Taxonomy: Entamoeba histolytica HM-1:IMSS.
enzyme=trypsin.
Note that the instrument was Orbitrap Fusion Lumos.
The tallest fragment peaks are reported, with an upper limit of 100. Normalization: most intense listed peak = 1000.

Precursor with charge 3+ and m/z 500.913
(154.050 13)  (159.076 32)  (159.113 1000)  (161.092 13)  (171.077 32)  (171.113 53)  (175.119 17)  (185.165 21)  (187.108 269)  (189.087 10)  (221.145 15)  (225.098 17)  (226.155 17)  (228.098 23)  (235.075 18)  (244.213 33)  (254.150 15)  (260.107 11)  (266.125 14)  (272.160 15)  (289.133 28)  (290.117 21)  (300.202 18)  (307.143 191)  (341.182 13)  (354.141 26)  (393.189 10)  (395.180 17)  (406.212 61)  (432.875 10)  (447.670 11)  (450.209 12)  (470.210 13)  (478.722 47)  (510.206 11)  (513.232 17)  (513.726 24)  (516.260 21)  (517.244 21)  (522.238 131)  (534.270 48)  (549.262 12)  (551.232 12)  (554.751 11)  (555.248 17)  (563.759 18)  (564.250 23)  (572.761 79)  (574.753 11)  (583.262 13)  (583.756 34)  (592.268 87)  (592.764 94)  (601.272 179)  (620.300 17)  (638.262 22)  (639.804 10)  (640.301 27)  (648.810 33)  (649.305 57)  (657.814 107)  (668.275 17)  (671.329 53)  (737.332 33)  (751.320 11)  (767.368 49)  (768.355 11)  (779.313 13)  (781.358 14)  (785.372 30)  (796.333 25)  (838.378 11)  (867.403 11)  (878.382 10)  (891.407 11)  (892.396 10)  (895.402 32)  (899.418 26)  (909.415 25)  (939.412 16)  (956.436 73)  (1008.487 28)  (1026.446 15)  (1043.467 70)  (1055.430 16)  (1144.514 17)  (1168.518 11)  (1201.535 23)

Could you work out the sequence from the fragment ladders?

The precursor has m/z 500.913 and charge 3+, which gives a neutral mass of 1499.717 Da.

y-ion series, C-terminus onward, starting at 19.018 (water plus a proton):
y2 307.143: +288.125 = maybe C(+57.02) + K; order not shown
y3 406.212: +99.069 = V
y4 534.270: +128.058 = Q
y5 671.329: +137.059 = H
y6 785.372: +114.043 = N
y7 899.418: +114.046 = N
y8 956.436: +57.018 = G
y9 1043.467: +87.031 = S
y10 1144.514: +101.047 = T
y11 1201.535: +57.021 = G
Subtracting the last y ion from MH+: 299.19 = a stretch that the mass alone does not identify

Putting the steps together: <299.19>GTSGNNHQV<288.125>. This is not a full sequence.

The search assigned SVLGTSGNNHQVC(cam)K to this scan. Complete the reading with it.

299.19 = SVL (calculated 299.185)
288.125 = C(cam)K (calculated 288.126)
Its calculated mass is 1499.715 Da, and the precursor gives 1499.717.

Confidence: 99%
What each peak is:
- 307.143: y2
- 406.212: y3
- 534.270: y4
- 671.329: y5
- 785.372: y6
- 393.189: y6++
- 899.418: y7
- 450.209: y7++
- 956.436: y8
- 478.722: y8++
- 1043.467: y9
- 522.238: y9++
- 1144.514: y10
- 572.761: y10++
- 1201.535: y11
- 601.272: y11++
- 657.814: y12++
- 187.108: b2
- 289.133: y2-H2O
- 290.117: y2-NH3
- 516.260: y4-H2O
- 517.244: y4-NH3
- 939.412: y8-NH3
- 470.210: y8-NH3++
- 1026.446: y9-NH3
- 513.232: y9-H2O++
- 513.726: y9-NH3++
- 563.759: y10-H2O++
- 564.250: y10-NH3++
- 592.268: y11-H2O++
- 592.764: y11-NH3++
- 648.810: y12-H2O++
- 649.305: y12-NH3++
- 159.113: a2
- 159.076: int. GT
- 161.092: int. TS-CO
- 171.077: int. TS-H2O
- 171.113: int. LG
- 189.087: int. TS
- 254.150: int. LGT-H2O
- 260.107: int. VC(cam)
- 266.125: int. HQ
- 272.160: int. LGT